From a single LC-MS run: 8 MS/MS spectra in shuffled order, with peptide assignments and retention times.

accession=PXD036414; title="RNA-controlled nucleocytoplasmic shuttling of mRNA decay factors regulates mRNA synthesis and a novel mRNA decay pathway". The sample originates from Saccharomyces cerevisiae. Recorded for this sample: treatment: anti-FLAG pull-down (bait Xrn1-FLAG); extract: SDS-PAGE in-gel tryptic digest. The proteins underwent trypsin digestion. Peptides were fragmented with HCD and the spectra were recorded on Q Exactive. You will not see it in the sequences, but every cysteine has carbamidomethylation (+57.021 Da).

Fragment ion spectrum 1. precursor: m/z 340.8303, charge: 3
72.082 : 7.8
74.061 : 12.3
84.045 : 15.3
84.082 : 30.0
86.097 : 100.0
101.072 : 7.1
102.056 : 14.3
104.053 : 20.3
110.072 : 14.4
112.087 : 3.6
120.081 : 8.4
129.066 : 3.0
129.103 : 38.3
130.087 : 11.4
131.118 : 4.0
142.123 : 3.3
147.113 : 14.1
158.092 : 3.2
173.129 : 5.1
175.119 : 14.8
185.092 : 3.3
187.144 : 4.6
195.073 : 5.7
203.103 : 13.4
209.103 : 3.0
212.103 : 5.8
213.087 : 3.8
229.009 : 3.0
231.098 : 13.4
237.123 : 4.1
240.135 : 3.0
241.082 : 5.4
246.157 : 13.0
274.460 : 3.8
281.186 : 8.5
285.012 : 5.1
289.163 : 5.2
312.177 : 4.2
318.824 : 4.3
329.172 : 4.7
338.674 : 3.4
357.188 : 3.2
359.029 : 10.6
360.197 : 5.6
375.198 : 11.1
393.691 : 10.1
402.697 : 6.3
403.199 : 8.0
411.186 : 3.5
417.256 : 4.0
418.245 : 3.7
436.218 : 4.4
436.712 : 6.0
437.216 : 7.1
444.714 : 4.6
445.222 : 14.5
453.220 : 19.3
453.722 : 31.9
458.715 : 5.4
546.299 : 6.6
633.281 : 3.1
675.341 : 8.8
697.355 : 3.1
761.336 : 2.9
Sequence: MKQEEEAR
ID confidence: secure, 99%
Ions assigned:
- 84.045: imm E-H2O
- 84.082: imm K-NH3
- 101.072: imm Q
- 102.056: imm E
- 104.053: imm M
- 112.087: imm R-NH3
- 158.092: y1-NH3
- 175.119: y1
- 246.157: y2
- 357.188: y3-H2O
- 375.198: y3
- 436.218: y7-H2O++
- 436.712: y7-NH3++
- 445.222: y7++
- 633.281: y5
- 761.336: y6
Recorded at 42.8 min

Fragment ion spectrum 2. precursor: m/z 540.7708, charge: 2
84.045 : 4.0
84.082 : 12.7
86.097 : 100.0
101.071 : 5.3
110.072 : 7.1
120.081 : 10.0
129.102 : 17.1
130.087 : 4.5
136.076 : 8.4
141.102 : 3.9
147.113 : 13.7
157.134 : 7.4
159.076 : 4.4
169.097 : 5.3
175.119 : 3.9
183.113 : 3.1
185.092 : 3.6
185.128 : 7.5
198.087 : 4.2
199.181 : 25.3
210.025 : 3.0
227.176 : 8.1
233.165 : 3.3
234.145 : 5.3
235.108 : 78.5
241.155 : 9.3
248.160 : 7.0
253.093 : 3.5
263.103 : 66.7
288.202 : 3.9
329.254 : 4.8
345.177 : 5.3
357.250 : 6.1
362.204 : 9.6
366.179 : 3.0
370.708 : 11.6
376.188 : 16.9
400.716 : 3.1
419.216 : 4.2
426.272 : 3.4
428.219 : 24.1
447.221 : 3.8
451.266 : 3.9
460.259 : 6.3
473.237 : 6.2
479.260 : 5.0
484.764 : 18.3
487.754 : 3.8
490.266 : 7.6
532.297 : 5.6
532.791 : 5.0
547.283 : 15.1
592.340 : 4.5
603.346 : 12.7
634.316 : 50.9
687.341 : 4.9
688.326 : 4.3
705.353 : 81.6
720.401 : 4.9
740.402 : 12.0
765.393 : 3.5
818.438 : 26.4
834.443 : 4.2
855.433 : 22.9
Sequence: DFIASGQQSK
ID confidence: secure, 99%
Ions assigned:
- 84.045: imm Q-NH3
- 84.082: imm K-NH3
- 86.097: imm L/I
- 101.071: imm Q
- 120.081: imm F
- 129.102: y1-H2O
- 130.087: y1-NH3
- 147.113: y1
- 157.134: int. IA-CO
- 159.076: int. AS
- 185.128: int. IA
- 234.145: y2
- 235.108: a2
- 263.103: b2
- 345.177: y3-NH3
- 362.204: y3
- 376.188: b3
- 400.716: y8-H2O++
- 447.221: b4
- 473.237: y4-NH3
- 490.266: y4
- 547.283: y5
- 634.316: y6
- 687.341: y7-H2O
- 688.326: y7-NH3
- 705.353: y7
- 818.438: y8
Another precursor seems to contribute: LLDHLQNTK/2 at m/z 541.30, with b2 227.176, y2 248.160, b4 479.260, y5 603.346, b6 720.401, y6 740.402, b7 834.443, y7 855.433
Recorded at 60.4 min

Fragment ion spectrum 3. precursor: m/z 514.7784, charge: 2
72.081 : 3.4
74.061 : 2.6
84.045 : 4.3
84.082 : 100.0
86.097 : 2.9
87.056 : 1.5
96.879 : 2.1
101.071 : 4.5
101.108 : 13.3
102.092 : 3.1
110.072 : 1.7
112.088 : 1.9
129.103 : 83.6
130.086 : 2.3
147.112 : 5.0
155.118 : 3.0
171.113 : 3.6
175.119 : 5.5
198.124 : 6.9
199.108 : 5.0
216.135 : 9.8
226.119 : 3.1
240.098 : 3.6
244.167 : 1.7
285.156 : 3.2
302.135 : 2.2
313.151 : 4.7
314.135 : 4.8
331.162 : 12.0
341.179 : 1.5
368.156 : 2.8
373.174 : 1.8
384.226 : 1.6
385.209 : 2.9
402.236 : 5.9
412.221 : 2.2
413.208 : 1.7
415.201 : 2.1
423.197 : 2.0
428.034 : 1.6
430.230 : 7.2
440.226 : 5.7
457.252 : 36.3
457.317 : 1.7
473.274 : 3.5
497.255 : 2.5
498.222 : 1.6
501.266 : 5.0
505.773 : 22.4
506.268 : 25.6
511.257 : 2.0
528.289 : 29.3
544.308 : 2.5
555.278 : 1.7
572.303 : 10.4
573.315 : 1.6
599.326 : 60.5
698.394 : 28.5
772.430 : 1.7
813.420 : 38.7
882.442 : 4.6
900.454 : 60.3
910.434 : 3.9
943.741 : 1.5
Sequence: KSDVAAPQGR
ID confidence: secure, 99%
Ions assigned:
- 72.081: imm V
- 84.045: imm Q-NH3
- 84.082: imm K-NH3
- 101.071: imm Q
- 101.108: a1
- 112.088: imm R-NH3
- 171.113: int. VA
- 175.119: y1
- 198.124: b2-H2O
- 199.108: b2-NH3
- 216.135: b2
- 226.119: int. PQ
- 302.135: int. SDV
- 313.151: b3-H2O
- 314.135: b3-NH3
- 331.162: b3
- 373.174: int. SDVA
- 402.236: a4
- 412.221: b4-H2O
- 430.230: b4
- 440.226: y4-NH3
- 457.252: y4
- 473.274: a5
- 501.266: b5
- 505.773: precursor-H2O++
- 506.268: precursor-NH3++
- 528.289: y5
- 544.308: a6
- 555.278: b6-NH3
- 572.303: b6
- 599.326: y6
- 698.394: y7
- 813.420: y8
- 882.442: y9-H2O
- 900.454: y9
Recorded at 44.8 min

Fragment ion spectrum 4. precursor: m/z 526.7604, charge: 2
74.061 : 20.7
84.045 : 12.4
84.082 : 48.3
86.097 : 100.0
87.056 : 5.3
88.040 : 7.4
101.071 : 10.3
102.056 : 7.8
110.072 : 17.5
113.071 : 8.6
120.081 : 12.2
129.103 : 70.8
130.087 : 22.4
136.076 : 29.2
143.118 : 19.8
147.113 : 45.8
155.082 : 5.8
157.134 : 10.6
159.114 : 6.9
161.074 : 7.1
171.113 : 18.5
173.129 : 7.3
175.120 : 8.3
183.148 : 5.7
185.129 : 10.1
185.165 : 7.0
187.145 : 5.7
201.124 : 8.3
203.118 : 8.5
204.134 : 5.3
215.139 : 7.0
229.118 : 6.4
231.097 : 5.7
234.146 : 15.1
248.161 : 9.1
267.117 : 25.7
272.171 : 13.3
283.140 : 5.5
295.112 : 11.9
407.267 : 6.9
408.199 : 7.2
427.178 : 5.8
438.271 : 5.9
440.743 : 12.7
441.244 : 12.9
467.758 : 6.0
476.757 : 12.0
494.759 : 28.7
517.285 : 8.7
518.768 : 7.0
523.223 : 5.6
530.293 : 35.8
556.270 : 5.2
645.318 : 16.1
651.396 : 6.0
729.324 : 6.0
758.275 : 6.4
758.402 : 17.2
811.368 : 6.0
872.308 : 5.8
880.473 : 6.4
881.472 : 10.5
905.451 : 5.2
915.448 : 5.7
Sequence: M(ox)FIDPNATK
ID confidence: secure, 99%
Ions assigned:
- 74.061: imm T
- 84.082: imm K-NH3
- 86.097: imm L/I
- 87.056: imm N
- 88.040: imm D
- 120.081: imm F
- 129.103: y1-H2O
- 130.087: y1-NH3
- 147.113: y1
- 248.161: y2
- 267.117: a2
- 283.140: int. PNA
- 295.112: b2
- 408.199: b3
- 494.759: precursor-CH4SO++
- 523.223: b4
- 530.293: y5
- 645.318: y6
- 758.402: y7
Recorded at 66.5 min

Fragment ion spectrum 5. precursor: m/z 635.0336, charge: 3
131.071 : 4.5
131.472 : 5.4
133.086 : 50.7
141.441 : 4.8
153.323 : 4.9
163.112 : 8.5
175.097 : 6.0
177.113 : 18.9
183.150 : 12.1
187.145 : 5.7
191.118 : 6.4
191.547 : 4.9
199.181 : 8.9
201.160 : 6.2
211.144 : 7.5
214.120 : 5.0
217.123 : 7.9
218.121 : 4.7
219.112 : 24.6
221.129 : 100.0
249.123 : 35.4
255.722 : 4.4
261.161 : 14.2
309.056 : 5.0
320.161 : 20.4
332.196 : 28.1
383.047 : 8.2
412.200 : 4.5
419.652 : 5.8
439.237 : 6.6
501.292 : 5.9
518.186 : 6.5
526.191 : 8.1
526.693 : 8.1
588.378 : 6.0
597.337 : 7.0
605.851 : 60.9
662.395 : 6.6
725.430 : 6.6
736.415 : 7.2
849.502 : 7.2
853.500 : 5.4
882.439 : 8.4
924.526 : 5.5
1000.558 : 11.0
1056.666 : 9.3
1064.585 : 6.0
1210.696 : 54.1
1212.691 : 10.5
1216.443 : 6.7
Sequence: TFAFLIPIFQHLINTK
ID confidence: secure, 99%
Ions assigned:
- 183.150: int. IP-CO
- 191.118: int. FA-CO
- 211.144: int. IP
- 219.112: int. FA
- 221.129: a2
- 249.123: b2
- 261.161: int. FL
- 320.161: b3
- 332.196: int. AFL
- 588.378: y5
- 597.337: y10-NH3++
- 605.851: y10++
- 662.395: y11++
- 725.430: y6
- 736.415: int. PIFQHL
- 1000.558: y8
- 1210.696: y10
Recorded at 109.0 min

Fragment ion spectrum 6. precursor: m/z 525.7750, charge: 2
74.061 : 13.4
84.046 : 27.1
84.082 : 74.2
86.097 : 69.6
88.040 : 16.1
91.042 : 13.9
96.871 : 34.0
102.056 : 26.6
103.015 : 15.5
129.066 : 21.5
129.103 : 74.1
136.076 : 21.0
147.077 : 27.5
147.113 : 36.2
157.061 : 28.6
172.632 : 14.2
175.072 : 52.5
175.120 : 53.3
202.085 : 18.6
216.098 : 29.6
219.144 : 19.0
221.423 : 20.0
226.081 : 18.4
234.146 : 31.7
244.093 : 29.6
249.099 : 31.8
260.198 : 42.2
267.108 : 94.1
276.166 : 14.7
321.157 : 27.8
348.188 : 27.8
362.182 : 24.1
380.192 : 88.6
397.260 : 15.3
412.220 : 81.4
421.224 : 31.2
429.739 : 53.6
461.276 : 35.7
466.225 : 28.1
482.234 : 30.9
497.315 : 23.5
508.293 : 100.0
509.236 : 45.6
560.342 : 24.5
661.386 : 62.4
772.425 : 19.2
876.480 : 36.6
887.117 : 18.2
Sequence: SSSQTVINSK
ID confidence: secure, 99%
Ions assigned:
- 74.061: imm T
- 84.046: imm Q-NH3
- 84.082: imm K-NH3
- 86.097: imm L/I
- 129.103: y1-H2O
- 147.077: a2
- 147.113: y1
- 157.061: b2-H2O
- 175.072: b2
- 234.146: y2
- 244.093: b3-H2O
- 348.188: y3
- 429.739: y8-H2O++
- 461.276: y4
- 560.342: y5
- 661.386: y6
- 772.425: y7-NH3
- 876.480: y8
Recorded at 48.7 min

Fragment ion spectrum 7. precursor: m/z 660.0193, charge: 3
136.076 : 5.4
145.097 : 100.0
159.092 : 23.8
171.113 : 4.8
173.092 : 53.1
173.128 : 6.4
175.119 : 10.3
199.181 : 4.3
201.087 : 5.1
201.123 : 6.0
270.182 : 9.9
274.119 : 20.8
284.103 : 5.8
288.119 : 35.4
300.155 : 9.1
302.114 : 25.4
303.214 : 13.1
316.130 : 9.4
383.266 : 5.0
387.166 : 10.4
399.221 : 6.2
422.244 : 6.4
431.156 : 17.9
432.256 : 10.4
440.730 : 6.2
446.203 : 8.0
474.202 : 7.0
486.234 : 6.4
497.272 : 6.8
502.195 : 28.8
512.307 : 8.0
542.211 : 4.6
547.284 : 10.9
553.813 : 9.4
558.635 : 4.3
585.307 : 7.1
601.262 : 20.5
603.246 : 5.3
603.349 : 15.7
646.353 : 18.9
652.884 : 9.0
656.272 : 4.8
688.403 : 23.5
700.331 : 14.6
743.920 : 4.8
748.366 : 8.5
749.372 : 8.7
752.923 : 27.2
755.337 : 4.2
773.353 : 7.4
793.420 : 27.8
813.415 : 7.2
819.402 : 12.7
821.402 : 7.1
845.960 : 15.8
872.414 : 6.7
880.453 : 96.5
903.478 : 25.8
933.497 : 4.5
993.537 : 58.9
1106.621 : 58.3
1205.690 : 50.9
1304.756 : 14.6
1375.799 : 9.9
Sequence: TADWEAVVLISFVDEKR
ID confidence: probable, 90%
Ions assigned:
- 145.097: a2
- 159.092: imm W
- 171.113: int. AV
- 173.092: b2
- 173.128: int. IS-CO
- 175.119: y1
- 201.087: int. EA
- 201.123: int. IS
- 270.182: int. AVV
- 274.119: int. DW-CO
- 288.119: b3
- 300.155: int. EAV
- 302.114: int. DW
- 303.214: y2
- 316.130: int. WE
- 383.266: int. AVVL
- 387.166: int. WEA
- 399.221: int. EAVV
- 431.156: int. DWE
- 432.256: y3
- 440.730: y7++
- 446.203: a4
- 474.202: b4
- 486.234: int. WEAV
- 497.272: y8++
- 502.195: int. ADWE
- 547.284: y4
- 553.813: y9++
- 603.246: b5
- 603.349: y10++
- 646.353: y5
- 652.884: y11++
- 656.272: b6-H2O
- 688.403: y12++
- 743.920: y13-H2O++
- 752.923: y13++
- 755.337: b7-H2O
- 773.353: b7
- 793.420: y6
- 845.960: y14++
- 872.414: b8
- 880.453: y7
- 903.478: y15++
- 993.537: y8
- 1106.621: y9
- 1205.690: y10
- 1304.756: y11
- 1375.799: y12
Recorded at 108.1 min

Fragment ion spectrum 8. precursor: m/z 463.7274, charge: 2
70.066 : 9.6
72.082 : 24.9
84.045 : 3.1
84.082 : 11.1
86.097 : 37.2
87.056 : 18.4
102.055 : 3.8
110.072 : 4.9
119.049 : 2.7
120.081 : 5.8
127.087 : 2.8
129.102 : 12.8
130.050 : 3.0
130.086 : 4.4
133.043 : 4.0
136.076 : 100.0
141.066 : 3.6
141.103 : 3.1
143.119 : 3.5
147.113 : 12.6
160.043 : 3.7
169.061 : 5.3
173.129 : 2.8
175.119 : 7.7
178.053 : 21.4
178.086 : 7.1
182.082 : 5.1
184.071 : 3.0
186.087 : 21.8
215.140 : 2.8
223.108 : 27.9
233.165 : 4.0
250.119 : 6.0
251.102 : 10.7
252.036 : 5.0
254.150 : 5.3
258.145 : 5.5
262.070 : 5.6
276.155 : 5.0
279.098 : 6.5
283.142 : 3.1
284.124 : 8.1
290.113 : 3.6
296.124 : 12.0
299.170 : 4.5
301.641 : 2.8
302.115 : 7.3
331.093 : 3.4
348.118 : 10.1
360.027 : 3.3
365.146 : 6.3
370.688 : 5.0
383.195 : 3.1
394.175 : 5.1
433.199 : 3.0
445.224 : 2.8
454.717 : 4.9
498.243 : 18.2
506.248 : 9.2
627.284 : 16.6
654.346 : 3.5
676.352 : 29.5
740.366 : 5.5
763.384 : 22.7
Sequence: YSGITEEK
ID confidence: secure, 99%
Ions assigned:
- 84.045: imm E-H2O
- 84.082: imm K-NH3
- 86.097: imm L/I
- 102.055: imm E
- 129.102: y1-H2O
- 130.086: y1-NH3
- 136.076: imm Y
- 147.113: y1
- 215.140: int. IT
- 223.108: a2
- 251.102: b2
- 258.145: y2-H2O
- 276.155: y2
- 290.113: b3-H2O
- 506.248: y4
- 676.352: y6
- 763.384: y7
Recorded at 54.9 min